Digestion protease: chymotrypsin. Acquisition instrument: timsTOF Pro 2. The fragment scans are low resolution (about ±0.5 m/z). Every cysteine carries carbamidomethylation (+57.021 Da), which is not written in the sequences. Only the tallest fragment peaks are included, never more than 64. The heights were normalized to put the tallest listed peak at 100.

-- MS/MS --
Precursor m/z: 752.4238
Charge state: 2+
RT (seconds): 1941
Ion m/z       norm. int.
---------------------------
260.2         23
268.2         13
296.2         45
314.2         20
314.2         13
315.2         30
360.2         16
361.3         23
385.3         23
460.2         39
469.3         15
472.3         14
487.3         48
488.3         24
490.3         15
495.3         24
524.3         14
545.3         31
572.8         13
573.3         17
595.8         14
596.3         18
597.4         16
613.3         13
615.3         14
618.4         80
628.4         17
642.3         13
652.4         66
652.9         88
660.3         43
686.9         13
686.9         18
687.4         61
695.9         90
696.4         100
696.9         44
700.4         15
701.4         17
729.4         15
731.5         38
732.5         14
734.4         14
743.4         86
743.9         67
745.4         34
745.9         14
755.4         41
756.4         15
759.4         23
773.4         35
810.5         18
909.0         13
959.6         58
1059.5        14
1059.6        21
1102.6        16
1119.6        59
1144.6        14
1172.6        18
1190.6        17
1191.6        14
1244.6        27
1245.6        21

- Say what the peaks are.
  y2 = 260.2, y3 = 361.3, y4 = 490.3, y5 = 618.4, y6 = 731.5, y8 = 959.6, y9 = 1119.6, y10 = 1190.6, y10++ = 595.8, y11++ = 652.4, y12++ = 695.9, b3 = 314.2, b4 = 385.3, b5 = 545.3, b6 = 660.3, b7 = 773.4, b11 = 1244.6, y4-H2O = 472.3, y9-NH3 = 1102.6, y10-H2O = 1172.6, b3-H2O = 296.2, b6-H2O = 642.3, b7-H2O = 755.4, b12++ or y12-H2O++ = 686.9, p-H2O++ = 743.4, y6 13C = 732.5, b7-H2O 13C = 756.4, y10 13C = 1191.6, b11 13C = 1245.6

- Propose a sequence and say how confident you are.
  ISIACDLIKETKL, very strong

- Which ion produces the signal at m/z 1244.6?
  m/z 1244.6 is due to b11, that is, the first 11 residues (ISIACDLIKET), charge 1+.

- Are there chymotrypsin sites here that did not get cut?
  The sequence shows 1: after L7.

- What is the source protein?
  Reticulon-4 (RTN4, Q9NQC3), residues 695 to 707.

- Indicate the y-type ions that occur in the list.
  y2, y3, y4, y5, y6, y8, y9, y10, y11 and y12.